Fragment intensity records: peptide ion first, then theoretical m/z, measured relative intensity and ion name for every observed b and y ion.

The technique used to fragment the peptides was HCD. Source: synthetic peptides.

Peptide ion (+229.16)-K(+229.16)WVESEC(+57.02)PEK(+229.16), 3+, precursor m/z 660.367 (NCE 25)
294.218	5	b1++
301.689	14	y3++
376.276	14	y1
381.704	12	y4++
387.257	8	b2++
436.792	24	b3++
489.742	2	y6++
501.313	30	b4++
505.318	4	y2
544.829	13	b5++
587.428	1	b1
602.371	67	y3
609.350	50	b6++
689.365	100	b7++
762.402	26	y4
802.413	10	b9++
872.576	2	b3
891.444	5	y5
978.476	18	y6
1001.618	4	b4
1088.651	2	b5
1107.519	13	y7
1206.587	3	y8
1217.693	7	b6
1392.667	2	y9

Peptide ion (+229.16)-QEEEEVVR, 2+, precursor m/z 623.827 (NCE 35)
175.119	100	y1
274.187	7	y2
358.229	24	b1
373.256	29	y3
487.271	18	b2
502.298	21	y4
616.314	23	b3
631.341	15	y5
745.357	21	b4
760.384	11	y6
874.399	43	b5
889.426	12	y7
973.468	26	b6
1072.536	15	b7

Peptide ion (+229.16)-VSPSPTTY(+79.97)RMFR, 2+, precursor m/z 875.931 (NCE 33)
175.119	27	y1
322.187	6	y2
329.239	100	b1
416.271	90	b2
453.228	10	y3
513.323	4	b3
576.257	8	y8++
600.355	23	b4
619.773	4	y9++
649.821	4	b9++
668.299	18	y10++
711.815	45	y11++
788.875	14	b11++
899.504	6	b7
953.406	5	y6
1151.507	10	y8
1335.592	23	y10
1422.624	16	y11
1576.743	4	b11

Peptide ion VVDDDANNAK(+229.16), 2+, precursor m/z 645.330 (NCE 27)
199.144	57	b2
314.171	25	b3
376.276	100	y1
429.198	17	b4
447.313	76	y2
544.225	16	b5
546.262	20	y8++
561.356	71	y3
595.796	18	y9++
615.262	22	b6
675.399	92	y4
729.305	15	b7
746.436	44	y5
861.463	23	y6
914.385	12	b9
976.490	24	y7
1091.517	81	y8

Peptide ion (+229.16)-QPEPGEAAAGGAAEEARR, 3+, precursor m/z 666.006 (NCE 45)
175.119	63	y1
201.632	7	y3++
266.154	4	y4++
358.229	98	b1
366.193	4	y6++
401.712	4	y7++
402.257	7	y3
455.282	7	b2
494.252	9	y10++
529.771	7	y11++
531.300	8	y4
565.289	9	y12++
584.324	100	b3
658.321	5	y14++
706.847	31	y15++
738.398	28	b5
819.895	6	y17++
867.441	28	b6
916.460	7	y9
938.478	8	b7
987.497	3	y10

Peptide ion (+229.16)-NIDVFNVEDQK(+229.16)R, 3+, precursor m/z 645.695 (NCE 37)
175.119	65	y1
266.692	4	y2++
330.721	100	y3++
344.213	37	b1
388.235	29	y4++
452.756	4	y5++
457.297	16	b2
502.290	7	y6++
532.377	1	y2
559.312	5	y7++
572.324	87	b3
632.846	10	y8++
660.435	12	y3
671.393	52	b4
682.380	37	y9++
739.894	11	y10++
775.462	6	y4
796.436	8	y11++
818.461	20	b5
880.983	18	b11++
904.505	12	y5
932.504	19	b6
1003.573	5	y6
1031.572	5	b7
1117.616	6	y7
1160.615	4	b8
1264.685	6	y8
1275.642	10	b9
1363.753	1	y9
1478.780	2	y10

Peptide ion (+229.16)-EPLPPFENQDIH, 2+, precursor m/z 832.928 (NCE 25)
156.077	97	y1
269.161	58	y2
359.213	57	b1
384.188	12	y3
456.266	5	b2
512.246	3	y4
548.757	6	y9++
569.350	100	b3
626.289	10	y5
653.825	2	y11++
666.402	8	b4
755.332	3	y6
902.400	2	y7
910.524	13	b6
999.453	6	y8
1039.566	22	b7
1096.506	45	y9
1153.609	9	b8
1281.668	9	b9
1306.643	28	y11
1396.695	57	b10
1509.779	46	b11

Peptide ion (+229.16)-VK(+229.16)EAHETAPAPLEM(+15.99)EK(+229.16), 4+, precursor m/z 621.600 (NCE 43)
326.681	5	y3++
329.239	5	b1
341.883	17	b5+++
343.752	2	b2++
376.276	75	y1
384.897	29	b6+++
391.202	2	y4++
408.273	26	b3++
418.580	41	b7+++
442.259	36	b8+++
443.792	50	b4++
447.744	1	y5++
474.610	20	b9+++
496.270	12	y6++
505.318	67	y2
512.321	88	b5++
576.843	94	b6++
627.366	84	b7++
652.354	20	y3
662.885	100	b8++
686.497	4	b2
711.411	28	b9++
746.930	32	b10++
781.396	15	y4
815.539	7	b3
886.576	6	b4
894.480	5	y5
991.533	2	y6
1023.635	3	b5
1152.678	3	b6
1253.725	1	b7

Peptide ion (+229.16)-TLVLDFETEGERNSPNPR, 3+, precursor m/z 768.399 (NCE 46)
175.119	46	y1
272.172	52	y2
331.218	88	b1
386.215	4	y3
420.725	8	y7++
444.302	100	b2
483.267	33	y4
513.757	15	y9++
543.370	86	b3
570.299	22	y5
628.803	6	y11++
656.454	25	b4
684.342	19	y6
766.858	6	y13++
771.481	87	b5
918.550	7	b6
1047.592	4	b7

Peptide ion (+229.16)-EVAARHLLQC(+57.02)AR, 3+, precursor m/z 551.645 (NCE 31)
175.119	65	y1
246.156	5	y2
359.213	20	b1
378.732	100	b5++
406.187	10	y3
447.261	15	b6++
449.240	35	y7++
458.281	10	b2
503.803	25	b7++
527.290	10	y8++
529.318	20	b3
534.245	20	y4
560.345	40	b8++
598.327	15	y10++
600.355	20	b4
624.375	50	b9++
647.329	55	y5
647.862	45	y11++
704.390	40	b10++
739.909	50	b11++
756.457	10	b5
760.413	40	y6
897.472	85	y7

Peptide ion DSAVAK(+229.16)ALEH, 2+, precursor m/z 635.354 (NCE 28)
156.077	100	y1
203.066	2	b2
274.103	14	b3
285.119	26	y2
373.172	8	b4
398.203	11	y3
401.237	5	b6++
413.753	5	y5++
436.756	11	b7++
444.209	5	b5
449.271	14	y6++
469.241	13	y4
493.298	5	b8++
498.806	12	y7++
534.324	9	y8++
557.819	7	b9++
577.840	25	y9++
801.467	23	b6
826.498	15	y5
872.504	32	b7
897.536	34	y6
985.588	57	b8
996.604	7	y7
1114.631	99	b9

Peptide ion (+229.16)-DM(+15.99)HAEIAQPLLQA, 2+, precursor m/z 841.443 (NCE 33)
218.114	19	y2
331.198	13	y3
345.197	17	b1
471.731	100	b6++
492.233	6	b2
507.250	88	b7++
541.334	19	y5
571.279	98	b8++
619.805	15	b9++
629.291	13	b3
676.348	6	b10++
700.329	12	b4
829.371	27	b5
942.455	15	b6
1013.492	21	b7
1141.551	23	b8

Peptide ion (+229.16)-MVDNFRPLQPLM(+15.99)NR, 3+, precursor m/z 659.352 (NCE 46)
175.119	61	y1
289.162	22	y2
361.211	59	b1
460.279	35	b2
496.763	22	b6++
545.289	5	b7++
549.281	1	y4
575.306	100	b3
601.831	26	b8++
646.334	2	y5
665.861	27	b9++
689.349	58	b4
714.387	6	b10++
770.929	2	b11++
808.422	15	y13++
836.417	20	b5
844.447	3	b12++
887.477	2	y7
1202.655	1	b8